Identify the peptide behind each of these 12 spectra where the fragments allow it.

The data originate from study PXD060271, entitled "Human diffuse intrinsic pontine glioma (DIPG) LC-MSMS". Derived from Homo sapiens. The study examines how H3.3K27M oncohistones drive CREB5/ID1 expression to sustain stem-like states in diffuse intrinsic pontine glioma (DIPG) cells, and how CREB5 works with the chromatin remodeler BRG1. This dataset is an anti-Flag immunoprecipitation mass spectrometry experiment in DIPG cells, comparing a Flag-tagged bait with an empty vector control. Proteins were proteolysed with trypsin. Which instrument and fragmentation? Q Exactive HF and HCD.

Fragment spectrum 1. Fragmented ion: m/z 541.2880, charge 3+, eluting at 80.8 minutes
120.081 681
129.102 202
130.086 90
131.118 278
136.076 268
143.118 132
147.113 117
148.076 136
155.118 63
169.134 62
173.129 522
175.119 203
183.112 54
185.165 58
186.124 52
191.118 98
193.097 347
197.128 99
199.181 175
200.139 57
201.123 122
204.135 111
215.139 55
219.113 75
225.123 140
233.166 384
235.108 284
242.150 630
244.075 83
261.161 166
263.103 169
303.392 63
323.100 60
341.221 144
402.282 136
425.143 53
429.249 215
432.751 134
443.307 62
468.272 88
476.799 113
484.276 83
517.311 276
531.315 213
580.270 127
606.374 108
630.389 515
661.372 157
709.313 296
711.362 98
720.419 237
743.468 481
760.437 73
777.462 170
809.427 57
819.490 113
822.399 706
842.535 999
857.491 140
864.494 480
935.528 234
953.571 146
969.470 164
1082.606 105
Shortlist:
#1 SLNN[Ammonia-loss]QFASFIDKVR (prob. 0.30)
#2 SLN[Ammonia-loss]NQFASFIDKVR (prob. 0.30)
#3 SLNNQ[Ammonia-loss]FASFIDKVR (prob. 0.15)
Labelled peaks (first sequence): 120.08 = imm F, 173.13 = a2, 175.12 = y1, 183.11 = b2-18, 201.12 = b2, 402.28 = y3, 432.75 = y7(2+), 468.27 = y8(2+), 517.31 = y4, 630.39 = y5, 711.36 = y12(2+), 760.44 = y6-17, 777.46 = y6, 864.49 = y7, 935.53 = y8, 1082.61 = y9

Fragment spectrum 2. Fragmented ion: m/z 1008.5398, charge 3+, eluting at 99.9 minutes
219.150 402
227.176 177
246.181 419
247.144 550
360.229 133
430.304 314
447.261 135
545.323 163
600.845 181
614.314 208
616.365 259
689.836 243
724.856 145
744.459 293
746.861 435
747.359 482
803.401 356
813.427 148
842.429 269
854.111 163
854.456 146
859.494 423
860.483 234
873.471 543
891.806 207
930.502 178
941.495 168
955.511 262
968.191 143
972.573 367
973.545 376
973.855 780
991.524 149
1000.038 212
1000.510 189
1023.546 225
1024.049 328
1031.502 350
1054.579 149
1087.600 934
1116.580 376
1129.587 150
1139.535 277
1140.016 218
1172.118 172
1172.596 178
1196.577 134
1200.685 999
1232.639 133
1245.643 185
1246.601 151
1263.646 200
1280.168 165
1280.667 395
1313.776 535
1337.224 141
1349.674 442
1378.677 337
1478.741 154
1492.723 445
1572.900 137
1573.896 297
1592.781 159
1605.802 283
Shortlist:
#1 VFLSLMETGWFD[Carbamidomethyl]NLLLDIDKADAIVK (prob. 0.30)
#2 VFLSLME[Carbamidomethyl]TGWFDNLLLDIDKADAIVK (prob. 0.25)
#3 VFLSLM[Carbamidomethyl]ETGWFDNLLLDIDKADAIVK (prob. 0.20)
Labelled peaks (first sequence): 219.15 = a2, 246.18 = y2, 247.14 = b2, 360.23 = b3, 430.30 = y4, 447.26 = b4, 545.32 = y5, 600.85 = y11(2+), 616.37 = y6, 744.46 = y7, 859.49 = y8, 930.50 = y16(2+), 972.57 = y9, 1023.55 = y17(2+), 1024.05 = y17(2+) iso1, 1087.60 = y10, 1200.69 = y11, 1232.64 = y21(2+), 1280.17 = y22-18(2+), 1280.67 = y22-17(2+), 1313.78 = y12

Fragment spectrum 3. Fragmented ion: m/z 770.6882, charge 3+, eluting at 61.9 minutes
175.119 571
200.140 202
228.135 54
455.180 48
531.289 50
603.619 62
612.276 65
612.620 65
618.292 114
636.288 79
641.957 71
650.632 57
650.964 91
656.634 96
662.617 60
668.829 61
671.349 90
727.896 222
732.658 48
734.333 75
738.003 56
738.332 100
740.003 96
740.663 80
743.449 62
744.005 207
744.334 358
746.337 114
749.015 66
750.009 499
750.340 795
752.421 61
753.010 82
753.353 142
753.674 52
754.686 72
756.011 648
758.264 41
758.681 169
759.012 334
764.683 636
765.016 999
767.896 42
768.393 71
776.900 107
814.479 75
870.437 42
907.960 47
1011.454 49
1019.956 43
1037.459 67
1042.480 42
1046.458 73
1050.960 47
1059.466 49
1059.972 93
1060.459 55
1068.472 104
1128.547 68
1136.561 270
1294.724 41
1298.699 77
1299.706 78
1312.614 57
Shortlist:
#1 NIDDGTSDRPYSHALVAGIDR, carrying a calcium ion in place of two protons (+37.947 Da) at an undetermined site (prob. 0.40)
Labelled peaks: 175.12 = y1, 200.14 = a2, 228.14 = b2, 531.29 = y5, 727.90 = y13(2+), 743.45 = y7, 764.68 = precursor-18(3+), 765.02 = precursor-17(3+), 776.90 = y14-17(2+), 814.48 = y8, 870.44 = y16-18(2+), 907.96 = y17(2+), 1059.47 = b20-18(2+), 1059.97 = b20-17(2+), 1068.47 = b20(2+), 1298.70 = y12, 1299.71 = y12 iso1

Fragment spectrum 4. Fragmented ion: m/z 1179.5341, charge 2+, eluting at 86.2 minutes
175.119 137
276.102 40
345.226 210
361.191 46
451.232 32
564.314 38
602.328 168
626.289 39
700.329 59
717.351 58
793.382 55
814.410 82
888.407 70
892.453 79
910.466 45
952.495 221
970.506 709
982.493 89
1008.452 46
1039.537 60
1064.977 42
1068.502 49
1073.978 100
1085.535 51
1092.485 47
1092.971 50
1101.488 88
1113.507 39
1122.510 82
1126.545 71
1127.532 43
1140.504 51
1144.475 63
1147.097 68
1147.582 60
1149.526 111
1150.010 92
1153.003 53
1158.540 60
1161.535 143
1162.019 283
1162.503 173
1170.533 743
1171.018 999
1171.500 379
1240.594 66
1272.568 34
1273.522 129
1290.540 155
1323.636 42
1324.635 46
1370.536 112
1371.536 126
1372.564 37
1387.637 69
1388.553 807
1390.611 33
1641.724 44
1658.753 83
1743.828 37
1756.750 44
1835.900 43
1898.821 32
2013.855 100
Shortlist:
#1 NPPGFAFVEFEDPRDAADAVR + a potassium ion in place of a proton (+37.956 Da) (site open) (prob. 0.90)
Labelled peaks: 175.12 = y1, 345.23 = y3, 602.33 = y6, 626.29 = int. PRDAAD, 700.33 = y7-17, 717.35 = y7, 952.50 = y9-18, 970.51 = y9, 1064.98 = y19-18(2+), 1068.50 = y10-17, 1073.98 = y19(2+), 1085.54 = y10, 1092.49 = b20(2+), 1113.51 = y20-18(2+), 1122.51 = y20(2+), 1144.48 = b10, 1170.53 = precursor-18(2+), 1171.02 = precursor-17(2+), 1273.52 = b11, 1370.54 = b12-18, 1371.54 = b12-17, 1388.55 = b12, 1641.72 = b14, 1756.75 = b15, 1898.82 = b17, 2013.86 = b18

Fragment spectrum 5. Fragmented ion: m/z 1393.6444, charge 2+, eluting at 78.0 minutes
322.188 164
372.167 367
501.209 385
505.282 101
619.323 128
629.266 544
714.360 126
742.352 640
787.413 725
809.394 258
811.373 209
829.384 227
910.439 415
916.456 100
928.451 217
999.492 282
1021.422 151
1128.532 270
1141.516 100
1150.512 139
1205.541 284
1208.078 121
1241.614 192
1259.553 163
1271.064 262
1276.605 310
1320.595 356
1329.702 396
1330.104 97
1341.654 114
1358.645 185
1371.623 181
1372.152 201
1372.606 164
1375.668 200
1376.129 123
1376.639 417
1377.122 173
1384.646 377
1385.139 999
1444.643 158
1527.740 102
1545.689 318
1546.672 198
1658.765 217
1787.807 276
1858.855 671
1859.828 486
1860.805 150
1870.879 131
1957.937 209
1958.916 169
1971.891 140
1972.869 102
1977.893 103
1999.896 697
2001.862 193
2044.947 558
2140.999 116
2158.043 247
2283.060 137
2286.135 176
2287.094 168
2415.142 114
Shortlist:
#1 AYHEQLTVAEITNAC[Carbamidomethyl]FEPANQMVK + a sodium ion in place of a proton (+21.982 Da) (site open) (prob. 0.90)
Labelled peaks: 372.17 = b3, 501.21 = b4, 505.28 = y4, 619.32 = y5, 629.27 = b5, 714.36 = a6, 742.35 = b6, 787.41 = y7, 916.46 = y8, 1141.52 = b20(2+), 1205.54 = b21(2+), 1208.08 = y21(2+), 1271.06 = b22(2+), 1276.61 = y22(2+), 1320.60 = b23(2+), 1384.65 = precursor-18(2+), 1385.14 = precursor-17(2+), 1971.89 = a17, 1999.90 = b17, 2044.95 = y18, 2141.00 = y19-17, 2158.04 = y19, 2415.14 = y21

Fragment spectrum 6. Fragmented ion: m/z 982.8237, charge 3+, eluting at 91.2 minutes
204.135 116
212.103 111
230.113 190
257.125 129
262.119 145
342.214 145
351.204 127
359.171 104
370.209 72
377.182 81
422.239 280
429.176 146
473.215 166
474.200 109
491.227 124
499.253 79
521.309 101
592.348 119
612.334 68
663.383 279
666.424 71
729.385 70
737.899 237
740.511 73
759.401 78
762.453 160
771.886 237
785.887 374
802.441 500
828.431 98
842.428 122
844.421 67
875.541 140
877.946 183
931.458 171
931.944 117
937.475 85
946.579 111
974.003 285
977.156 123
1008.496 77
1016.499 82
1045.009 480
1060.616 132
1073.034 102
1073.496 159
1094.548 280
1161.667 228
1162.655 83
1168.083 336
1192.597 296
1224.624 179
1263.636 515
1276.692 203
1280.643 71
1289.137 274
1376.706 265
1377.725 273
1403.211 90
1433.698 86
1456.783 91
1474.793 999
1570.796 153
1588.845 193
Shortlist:
#1 AAGGIELFVGGIGPDGHIAFNEPGSSLVSR and a sodium ion in place of a proton (+21.982 Da), position not fixed by the fragments (prob. 0.90)
Labelled peaks: 257.13 = b4, 262.12 = int. FN, 342.21 = a5, 370.21 = b5, 499.25 = b6, 612.33 = b7, 759.40 = b8, 785.89 = b17(2+), 802.44 = y8, 842.43 = b18(2+), 877.95 = b19(2+), 931.46 = y18(2+), 977.16 = precursor-17(3+), 1008.50 = b21(2+), 1016.50 = y20(2+), 1045.01 = y21(2+), 1073.03 = b22(2+), 1094.55 = y22(2+), 1168.08 = y23(2+), 1192.60 = y11, 1224.62 = y24(2+), 1263.64 = y12, 1280.64 = y25-17(2+), 1289.14 = y25(2+), 1376.71 = b15, 1433.70 = b16, 1570.80 = y15

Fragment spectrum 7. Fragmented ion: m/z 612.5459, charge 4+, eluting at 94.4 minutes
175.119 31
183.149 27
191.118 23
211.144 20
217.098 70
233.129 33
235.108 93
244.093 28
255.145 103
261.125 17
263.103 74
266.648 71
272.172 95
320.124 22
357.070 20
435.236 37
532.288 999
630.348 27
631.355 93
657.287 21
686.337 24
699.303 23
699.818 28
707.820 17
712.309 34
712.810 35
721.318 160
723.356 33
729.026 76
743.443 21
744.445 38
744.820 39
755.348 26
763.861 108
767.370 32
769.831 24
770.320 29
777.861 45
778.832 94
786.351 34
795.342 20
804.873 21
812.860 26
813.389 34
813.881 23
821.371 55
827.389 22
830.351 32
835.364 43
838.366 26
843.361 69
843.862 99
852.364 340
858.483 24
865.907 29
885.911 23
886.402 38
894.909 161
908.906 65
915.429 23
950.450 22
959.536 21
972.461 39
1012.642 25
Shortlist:
#1 FDGALNVDLTEFQTNLVPYPR, carrying a potassium ion in place of a proton (+37.956 Da) at an undetermined site (prob. 0.90)
Labelled peaks: 175.12 = y1, 233.13 = int. PY-28, 235.11 = a2, 244.09 = int. DGA, 255.15 = y2-17, 261.13 = int. PY, 263.10 = b2, 266.65 = y4(2+), 272.17 = y2, 320.12 = b3, 435.24 = y3, 532.29 = y4, 631.36 = y5, 744.45 = y6, 858.48 = y7, 865.91 = y14(2+), 959.54 = y8, 972.46 = y16(2+)

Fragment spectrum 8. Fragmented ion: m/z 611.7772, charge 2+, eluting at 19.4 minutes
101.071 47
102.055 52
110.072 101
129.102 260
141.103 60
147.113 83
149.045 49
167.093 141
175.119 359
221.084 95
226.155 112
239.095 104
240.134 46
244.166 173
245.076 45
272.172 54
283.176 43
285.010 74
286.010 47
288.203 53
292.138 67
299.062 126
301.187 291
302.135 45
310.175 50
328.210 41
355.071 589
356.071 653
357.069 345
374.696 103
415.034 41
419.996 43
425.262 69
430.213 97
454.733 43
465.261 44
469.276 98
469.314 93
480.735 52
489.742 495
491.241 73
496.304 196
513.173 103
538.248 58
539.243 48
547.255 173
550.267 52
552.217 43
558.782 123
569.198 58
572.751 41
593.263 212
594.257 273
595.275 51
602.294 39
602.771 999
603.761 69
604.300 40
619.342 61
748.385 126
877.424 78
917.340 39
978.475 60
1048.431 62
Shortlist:
#1 EDTEEH[Carbamidomethyl]HLR (prob. 0.70)
Labelled peaks: 102.06 = a1, 110.07 = imm H, 175.12 = y1, 245.08 = b2, 288.20 = y2, 310.18 = y4(2+), 374.70 = y5(2+), 425.26 = y3, 430.21 = y6-18(2+), 480.74 = y7-18(2+), 489.74 = y7(2+), 538.25 = y8-18(2+), 547.26 = y8(2+), 602.77 = precursor-18(2+), 619.34 = y4, 748.39 = y5, 877.42 = y6, 917.34 = b7-18, 978.48 = y7, 1048.43 = b8

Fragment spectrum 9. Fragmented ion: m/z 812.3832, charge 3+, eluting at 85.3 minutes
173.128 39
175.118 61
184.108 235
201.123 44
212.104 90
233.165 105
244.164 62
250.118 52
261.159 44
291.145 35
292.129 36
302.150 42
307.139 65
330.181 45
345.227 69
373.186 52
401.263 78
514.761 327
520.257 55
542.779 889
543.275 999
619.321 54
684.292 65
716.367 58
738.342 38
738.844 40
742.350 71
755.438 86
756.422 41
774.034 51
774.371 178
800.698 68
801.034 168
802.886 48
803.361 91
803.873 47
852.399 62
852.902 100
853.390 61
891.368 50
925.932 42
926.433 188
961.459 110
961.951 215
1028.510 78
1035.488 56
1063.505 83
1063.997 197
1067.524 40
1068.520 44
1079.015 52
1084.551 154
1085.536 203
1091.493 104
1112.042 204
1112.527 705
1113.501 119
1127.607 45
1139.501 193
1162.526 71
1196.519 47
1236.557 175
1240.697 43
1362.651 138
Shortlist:
#1 NPPGFAFVEFEDPRDAE[Carbamidomethyl]DAVR (prob. 0.35)
#2 NPPGFAFVEFEDPRD[Carbamidomethyl]AEDAVR (prob. 0.20)
#3 NPPGFAFVEFEDPRDAED[Carbamidomethyl]AVR (prob. 0.15)
Labelled peaks (first sequence): 175.12 = y1, 184.11 = a2, 212.10 = b2, 291.15 = b3-18, 292.13 = b3-17, 302.15 = int. PGF, 345.23 = y3, 373.19 = int. PGFA, 520.26 = int. PGFAF, 543.28 = y9(2+), 738.84 = y12(2+), 774.37 = y20(3+), 803.36 = y13(2+), 852.90 = y14(2+), 926.43 = y15(2+), 961.95 = y16(2+), 1035.49 = y17(2+), 1064.00 = y18(2+), 1067.52 = y9-18, 1068.52 = y9-17, 1085.54 = y9, 1112.53 = y19(2+)

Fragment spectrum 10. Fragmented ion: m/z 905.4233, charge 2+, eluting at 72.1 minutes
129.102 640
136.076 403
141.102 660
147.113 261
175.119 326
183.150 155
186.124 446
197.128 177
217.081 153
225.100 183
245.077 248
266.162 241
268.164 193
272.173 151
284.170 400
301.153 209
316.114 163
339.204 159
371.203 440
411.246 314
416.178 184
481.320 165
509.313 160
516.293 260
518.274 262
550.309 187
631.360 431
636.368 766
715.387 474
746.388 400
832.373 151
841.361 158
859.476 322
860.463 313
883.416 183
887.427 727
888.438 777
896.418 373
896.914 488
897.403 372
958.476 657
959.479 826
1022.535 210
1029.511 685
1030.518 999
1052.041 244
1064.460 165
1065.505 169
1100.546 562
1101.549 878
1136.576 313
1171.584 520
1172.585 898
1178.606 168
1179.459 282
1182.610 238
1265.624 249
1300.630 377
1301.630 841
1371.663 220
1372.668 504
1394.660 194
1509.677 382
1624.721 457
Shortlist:
#1 [Carbamidomethyl]-KDDEENYLDLFSHK (prob. 0.80)
#2 K[Carbamidomethyl]DDEENYLDLFSHK (prob. 0.05)
Labelled peaks (first sequence): 129.10 = y1-18, 136.08 = imm Y, 147.11 = y1, 186.12 = b1, 266.16 = y2-18, 284.17 = y2, 301.15 = b2, 371.20 = y3, 416.18 = b3, 518.27 = y4, 631.36 = y5, 746.39 = y6, 832.37 = b13(2+), 859.48 = y7, 896.42 = precursor-18(2+), 896.91 = precursor-17(2+), 1022.54 = y8, 1064.46 = b8, 1136.58 = y9, 1265.62 = y10, 1394.66 = y11, 1509.68 = y12, 1624.72 = y13

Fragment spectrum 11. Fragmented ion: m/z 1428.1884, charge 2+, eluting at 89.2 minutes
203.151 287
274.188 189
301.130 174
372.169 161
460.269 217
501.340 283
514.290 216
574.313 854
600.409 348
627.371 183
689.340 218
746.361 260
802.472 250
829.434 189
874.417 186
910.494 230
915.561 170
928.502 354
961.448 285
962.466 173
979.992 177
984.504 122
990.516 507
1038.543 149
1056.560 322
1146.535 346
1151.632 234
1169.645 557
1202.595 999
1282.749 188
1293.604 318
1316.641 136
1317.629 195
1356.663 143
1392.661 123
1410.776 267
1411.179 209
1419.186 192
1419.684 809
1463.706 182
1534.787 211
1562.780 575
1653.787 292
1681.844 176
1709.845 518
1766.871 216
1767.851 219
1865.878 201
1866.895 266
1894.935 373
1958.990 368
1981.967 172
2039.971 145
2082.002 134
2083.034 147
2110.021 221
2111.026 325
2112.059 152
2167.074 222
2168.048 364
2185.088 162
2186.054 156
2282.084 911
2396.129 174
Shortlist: unidentified

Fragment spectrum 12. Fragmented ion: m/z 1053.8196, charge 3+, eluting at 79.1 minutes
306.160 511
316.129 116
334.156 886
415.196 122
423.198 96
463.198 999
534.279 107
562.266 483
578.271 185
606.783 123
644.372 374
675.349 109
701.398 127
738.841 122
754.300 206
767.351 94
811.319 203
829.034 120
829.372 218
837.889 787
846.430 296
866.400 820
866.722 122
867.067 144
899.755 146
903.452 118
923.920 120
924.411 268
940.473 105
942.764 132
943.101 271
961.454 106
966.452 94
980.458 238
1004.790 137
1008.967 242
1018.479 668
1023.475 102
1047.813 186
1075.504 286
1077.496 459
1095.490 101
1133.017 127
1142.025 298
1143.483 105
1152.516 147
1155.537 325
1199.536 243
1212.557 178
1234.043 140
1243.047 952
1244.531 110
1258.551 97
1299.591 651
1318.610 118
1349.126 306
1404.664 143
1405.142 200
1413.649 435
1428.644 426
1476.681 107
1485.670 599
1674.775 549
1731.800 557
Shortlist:
#1 FWEVISDEHGIDPTGTYH[Carbamidomethyl]GDSDLQLDR (prob. 0.40)
#2 FWEVISDEHGID[Carbamidomethyl]PTGTYHGDSDLQLDR (prob. 0.15)
#3 FWEVISDEHGIDPTGTYHGD[Carbamidomethyl]SDLQLDR (prob. 0.05)
Labelled peaks (first sequence): 306.16 = a2, 316.13 = int. WE, 334.16 = b2, 415.20 = int. WEV, 423.20 = int. HGID, 463.20 = b3, 562.27 = b4, 606.78 = y10(2+), 644.37 = y5, 675.35 = b5, 738.84 = y12(2+), 767.35 = y13(2+), 846.43 = y7, 866.40 = y15(2+), 899.76 = y24(3+), 923.92 = y16(2+), 942.76 = y25(3+), 943.10 = y25(3+) iso1, 961.45 = y8, 980.46 = y17(2+), 1004.79 = y26(3+), 1008.97 = y18(2+), 1018.48 = y9, 1047.81 = precursor-18(3+), 1077.50 = y19(2+), 1133.02 = y20-18(2+), 1142.03 = y20(2+), 1199.54 = y21(2+), 1212.56 = y10, 1234.04 = y22-18(2+), 1243.05 = y22(2+), 1299.59 = y23(2+), 1349.13 = y24(2+), 1405.14 = y25-17(2+), 1413.65 = y25(2+), 1428.64 = b12, 1476.68 = y12, 1731.80 = y15